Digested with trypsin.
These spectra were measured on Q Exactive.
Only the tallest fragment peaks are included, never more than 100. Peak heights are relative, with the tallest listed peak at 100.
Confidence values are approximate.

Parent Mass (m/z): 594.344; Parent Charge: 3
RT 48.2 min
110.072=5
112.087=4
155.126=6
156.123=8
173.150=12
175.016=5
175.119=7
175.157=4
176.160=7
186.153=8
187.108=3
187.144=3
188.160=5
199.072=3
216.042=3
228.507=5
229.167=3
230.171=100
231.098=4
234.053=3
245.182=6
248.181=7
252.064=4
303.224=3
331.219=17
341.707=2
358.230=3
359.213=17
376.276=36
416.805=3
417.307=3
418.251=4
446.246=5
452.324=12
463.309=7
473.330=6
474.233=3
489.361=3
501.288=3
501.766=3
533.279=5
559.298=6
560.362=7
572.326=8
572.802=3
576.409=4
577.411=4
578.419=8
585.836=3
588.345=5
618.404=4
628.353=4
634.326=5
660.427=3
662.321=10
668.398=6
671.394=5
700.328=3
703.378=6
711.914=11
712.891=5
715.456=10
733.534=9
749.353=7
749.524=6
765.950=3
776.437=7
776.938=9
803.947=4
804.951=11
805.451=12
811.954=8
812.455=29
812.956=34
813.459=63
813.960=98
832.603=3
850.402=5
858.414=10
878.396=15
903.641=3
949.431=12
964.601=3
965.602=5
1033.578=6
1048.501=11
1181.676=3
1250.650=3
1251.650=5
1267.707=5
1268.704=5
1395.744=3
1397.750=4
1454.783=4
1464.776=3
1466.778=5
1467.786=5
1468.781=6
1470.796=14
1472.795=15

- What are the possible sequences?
  [TMT6plex]-ESSESEAVK[TMT6plex]K[TMT6plex] (very strong, 99%)

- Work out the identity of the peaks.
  [(230.171, "tag ion"), (376.276, "y1"), (331.219, "a1"), (359.213, "b1"), (878.396, "b6"), (949.431, "b7"), (452.324, "y4++"), (711.914, "y9++"), (1048.501, "b8"), (662.321, "b4"), (733.534, "y2"), (560.362, "y6++"), (749.353, "b5"), (703.378, "b9++"), (668.398, "y8++"), (588.345, "precursor-H2O+++"), (850.402, "a6"), (533.279, "b3"), (446.246, "b2"), (634.326, "a4"), (418.251, "a2"), (903.641, "y4"), (416.805, "y3++"), (832.603, "y3")]

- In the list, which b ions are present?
  b1, b2, b3, b4, b5, b6, b7, b8 and b9.

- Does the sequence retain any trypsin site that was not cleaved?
  The count is 1, after K9.

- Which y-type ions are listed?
  y1, y2, y3, y4, y6, y8 and y9.